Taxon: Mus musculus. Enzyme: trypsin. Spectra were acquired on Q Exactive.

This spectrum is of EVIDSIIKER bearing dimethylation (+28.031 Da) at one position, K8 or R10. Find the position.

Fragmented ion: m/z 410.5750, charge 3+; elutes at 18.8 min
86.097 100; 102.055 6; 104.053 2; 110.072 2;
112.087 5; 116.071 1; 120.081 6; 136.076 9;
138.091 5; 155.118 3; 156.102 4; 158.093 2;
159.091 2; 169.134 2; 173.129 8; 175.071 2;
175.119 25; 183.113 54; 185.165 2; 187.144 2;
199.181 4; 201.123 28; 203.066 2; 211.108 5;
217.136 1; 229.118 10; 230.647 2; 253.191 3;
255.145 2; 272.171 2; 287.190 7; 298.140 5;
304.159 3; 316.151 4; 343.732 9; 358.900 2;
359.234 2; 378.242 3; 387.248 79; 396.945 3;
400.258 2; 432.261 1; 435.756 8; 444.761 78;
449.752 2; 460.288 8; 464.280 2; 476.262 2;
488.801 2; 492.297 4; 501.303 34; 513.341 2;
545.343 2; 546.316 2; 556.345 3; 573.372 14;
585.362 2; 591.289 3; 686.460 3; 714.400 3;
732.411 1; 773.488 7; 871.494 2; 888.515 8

With the modification on K8 there is a fit to y1 at 175.119 and y2 at 304.159; with it on R10 there is not. Site assignment: K8 (EVIDSIIK[+28.0313]ER).

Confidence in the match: very likely
Labelled peaks:
- imm L/I, 86.097
- a1, 102.055
- imm R-NH3, 112.087
- y1-NH3, 158.093
- int(DS-CO), 175.071
- y1, 175.119
- a2, 201.123
- int(DS), 203.066
- b2-H2O, 211.108
- b2, 229.118
- y3^2, 230.647
- y4^2, 287.190
- int(IDS-H2O), 298.140
- y2, 304.159
- int(IDS), 316.151
- y5^2, 343.732
- y6-H2O^2, 378.242
- y6^2, 387.248
- y7-H2O^2, 435.756
- y7^2, 444.761
- y3, 460.288
- y8-H2O^2, 492.297
- y8^2, 501.303
- y4-NH3, 556.345
- y4, 573.372
- y5, 686.460
- y6, 773.488
- y7-NH3, 871.494
- y7, 888.515